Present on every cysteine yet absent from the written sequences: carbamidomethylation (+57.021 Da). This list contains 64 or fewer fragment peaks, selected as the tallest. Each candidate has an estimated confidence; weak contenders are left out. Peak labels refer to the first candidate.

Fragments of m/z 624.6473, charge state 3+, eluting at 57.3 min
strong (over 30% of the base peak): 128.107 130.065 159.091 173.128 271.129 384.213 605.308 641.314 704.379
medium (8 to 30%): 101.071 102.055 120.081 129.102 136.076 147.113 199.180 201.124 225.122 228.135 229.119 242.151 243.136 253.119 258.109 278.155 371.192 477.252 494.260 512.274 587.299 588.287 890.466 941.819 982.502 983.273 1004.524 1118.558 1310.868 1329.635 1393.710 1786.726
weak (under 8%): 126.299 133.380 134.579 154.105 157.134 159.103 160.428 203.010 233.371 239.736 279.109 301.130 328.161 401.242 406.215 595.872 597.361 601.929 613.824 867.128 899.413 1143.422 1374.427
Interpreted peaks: 147.113 is y1 +K, 278.155 is y2 +M, 406.215 is y3 +Q, 477.252 is y4 +A, 605.308 is y5 +Q, 704.379 is y6 +V, 890.466 is y7 +W, 1118.558 is y9 +NN, 271.129 is b2 +(ac)-LD, 384.213 is b3 +L, 512.274 is b4 +Q, 641.314 is b5 +E, 982.502 is b8 +INN, 129.102 is y1-H2O, 588.287 is y5-NH3, 253.119 is b2-H2O, 494.260 is b4-H2O, 128.107 is a1, 243.136 is a2, 201.124 is int DL-CO, 228.135 is int IN, 229.119 is int DL, 242.151 is int LQ, 258.109 is int QE, 301.130 is int NW, 328.161 is int QAQ, 371.192 is int LQE, 101.071 is Imm-Q, 102.055 is Imm-E, 159.091 is Imm-W
Interpretation: (ac)-LDLQEINNWVQAQMK (near certain)
PTMs: acetylation on the N-terminus
Monoisotopic mass: 1870.9247 Da
Precursor mass error: -2.5 ppm
Bonds covered: 12 of 14
Observed mass: 1870.920 Da
Residues the ladder does not order: L1-D2

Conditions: Species sampled: Homo sapiens. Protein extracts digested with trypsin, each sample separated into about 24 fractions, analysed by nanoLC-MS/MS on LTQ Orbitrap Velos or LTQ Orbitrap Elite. Digestion of the proteins employed trypsin. Ions fragmented via HCD.